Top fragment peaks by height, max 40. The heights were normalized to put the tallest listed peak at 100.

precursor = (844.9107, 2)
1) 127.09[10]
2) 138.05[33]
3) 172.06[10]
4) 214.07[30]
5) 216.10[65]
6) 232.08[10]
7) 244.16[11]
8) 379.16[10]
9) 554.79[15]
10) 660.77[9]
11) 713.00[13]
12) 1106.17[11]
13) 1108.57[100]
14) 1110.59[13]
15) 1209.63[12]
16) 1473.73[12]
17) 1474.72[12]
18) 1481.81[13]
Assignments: [(216.10, "b(2)"), (244.16, "y(2)"), (379.16, "b(3)"), (554.79, "y(10)++"), (1108.57, "y(10)"), (1209.63, "y(11)"), (1473.73, "y(13)")]
Best hit: TNYTTPGSIFSFEPK (high)
Modified residues: none
Elemental formula: C78H113N17O25
Precursor error: -1.5 ppm
Explained intensity: 58%
Bond coverage: 5 of 14
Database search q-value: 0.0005
Measured neutral mass: 1687.807 Da
Order not shown by the fragments: T1-N2, P6-E13, P14-K15

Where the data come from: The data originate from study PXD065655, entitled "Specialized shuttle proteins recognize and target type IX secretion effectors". The material is from Flavobacterium johnsoniae. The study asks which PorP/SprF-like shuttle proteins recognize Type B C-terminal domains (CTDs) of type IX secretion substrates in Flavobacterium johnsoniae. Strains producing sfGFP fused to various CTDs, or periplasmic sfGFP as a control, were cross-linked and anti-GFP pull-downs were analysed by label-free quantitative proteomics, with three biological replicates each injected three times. The sample: strain: CJ1827 (streptomycin-resistant derivative of ATCC 17061); material: cell lysate; medium: Casitone Yeast Extract (CYE); extract: anti-GFP co-immunoprecipitation after DSSO cross-linking. The protease used was trypsin. The peptides were measured on Q Exactive Plus. Multiply charged fragments may be listed at their singly charged m/z, since the data were charge-deconvoluted.